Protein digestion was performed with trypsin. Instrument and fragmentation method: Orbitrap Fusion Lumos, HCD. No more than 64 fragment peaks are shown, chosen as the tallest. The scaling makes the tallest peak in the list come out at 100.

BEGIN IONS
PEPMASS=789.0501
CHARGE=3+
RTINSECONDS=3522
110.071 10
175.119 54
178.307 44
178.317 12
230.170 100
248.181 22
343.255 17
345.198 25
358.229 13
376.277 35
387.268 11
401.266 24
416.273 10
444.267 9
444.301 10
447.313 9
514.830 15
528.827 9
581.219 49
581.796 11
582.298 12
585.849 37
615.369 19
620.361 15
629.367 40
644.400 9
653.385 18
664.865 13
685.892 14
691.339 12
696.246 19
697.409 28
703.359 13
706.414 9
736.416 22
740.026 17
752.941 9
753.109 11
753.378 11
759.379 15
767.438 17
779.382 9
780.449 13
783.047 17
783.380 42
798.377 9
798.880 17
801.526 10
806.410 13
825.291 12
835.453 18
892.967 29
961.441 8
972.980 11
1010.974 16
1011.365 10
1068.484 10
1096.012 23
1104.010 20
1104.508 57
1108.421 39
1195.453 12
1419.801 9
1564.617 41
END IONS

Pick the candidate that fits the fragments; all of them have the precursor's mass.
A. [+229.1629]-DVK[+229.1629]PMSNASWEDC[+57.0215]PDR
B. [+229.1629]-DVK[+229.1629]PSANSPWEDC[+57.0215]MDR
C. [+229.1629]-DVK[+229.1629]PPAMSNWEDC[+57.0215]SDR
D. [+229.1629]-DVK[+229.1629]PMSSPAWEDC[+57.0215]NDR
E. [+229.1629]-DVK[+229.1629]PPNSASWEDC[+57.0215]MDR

Chosen: B ([+229.1629]-DVK[+229.1629]PSANSPWEDC[+57.0215]MDR).

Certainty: confident, 99%
Fragment matches: 175.119 is y1, 581.219 is y4, 696.246 is y5, 825.291 is y6, 1011.365 is y7, 1108.421 is y8, 1195.453 is y9, 1564.617 is y13, 961.441 is y14^2+, 1010.974 is y15^2+, 345.198 is b1, 444.267 is b2, 801.526 is b3, 401.266 is b3^2+, 528.827 is b6^2+, 585.849 is b7^2+, 629.367 is b8^2+, 835.453 is b11^2+, 892.967 is b12^2+, 972.980 is b13^2+, 1096.012 is b15^2+, 620.361 is b8-H2O^2+, 416.273 is a2, 783.047 is prec-H2O^3+, 783.380 is prec-NH3^3+, 230.170 is whole tag